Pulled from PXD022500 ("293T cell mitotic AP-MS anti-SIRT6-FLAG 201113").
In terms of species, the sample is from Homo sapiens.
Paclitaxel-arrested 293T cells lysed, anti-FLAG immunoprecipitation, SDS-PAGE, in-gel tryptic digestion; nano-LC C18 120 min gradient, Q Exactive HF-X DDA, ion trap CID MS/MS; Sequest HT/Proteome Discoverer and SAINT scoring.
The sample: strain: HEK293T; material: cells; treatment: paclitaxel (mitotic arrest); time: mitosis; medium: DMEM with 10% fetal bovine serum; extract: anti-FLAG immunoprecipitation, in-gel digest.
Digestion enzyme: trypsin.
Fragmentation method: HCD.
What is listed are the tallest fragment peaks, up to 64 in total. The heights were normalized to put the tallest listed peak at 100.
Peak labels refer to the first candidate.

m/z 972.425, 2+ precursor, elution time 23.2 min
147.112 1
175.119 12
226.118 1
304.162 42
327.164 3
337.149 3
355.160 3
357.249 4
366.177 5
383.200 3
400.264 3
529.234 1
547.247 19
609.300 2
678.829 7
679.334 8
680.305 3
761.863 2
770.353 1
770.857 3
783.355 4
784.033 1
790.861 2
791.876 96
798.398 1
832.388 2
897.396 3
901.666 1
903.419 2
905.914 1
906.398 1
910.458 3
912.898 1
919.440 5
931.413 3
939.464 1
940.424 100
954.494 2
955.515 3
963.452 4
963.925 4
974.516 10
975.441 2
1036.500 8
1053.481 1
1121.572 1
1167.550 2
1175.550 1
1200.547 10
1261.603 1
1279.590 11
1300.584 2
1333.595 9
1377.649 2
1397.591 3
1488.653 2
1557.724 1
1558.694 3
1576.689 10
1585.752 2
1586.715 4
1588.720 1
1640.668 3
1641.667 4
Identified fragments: 175.119 [y1 +R] | 304.162 [y2 +E] | 547.247 [y4 +QD] | 903.419 [y8] | 1200.547 [y11 +PEA] | 678.829 [y12^2 +R] | 791.876 [y14^2 +PE] | 1397.591 [b13] | 529.234 [y4-18] | 783.355 [y14-17^2] | 906.398 [b8-64] | 1333.595 [b13-64] | 1576.689 [b15-64] | 940.424 [precursor-64^2] | 609.300 [internal PERPE] | 679.334 [y12^2+i]
Shortlist:
1. (ac)-M(ox)GDPERPEAAGLDQDER 99%
Formula: C77H122N24O33S; Explained intensity: 71%; Cleavages seen: 7 of 16; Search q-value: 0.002; Protein match: Ribonucleoside-diphosphate reductase subunit M2 B (RRM2B, Q7LG56); Location: 1-17; Species: Homo sapiens; Stretches of unproven order: M1-D3, P4-E5, P7-A9, A10-D13, Q14-D15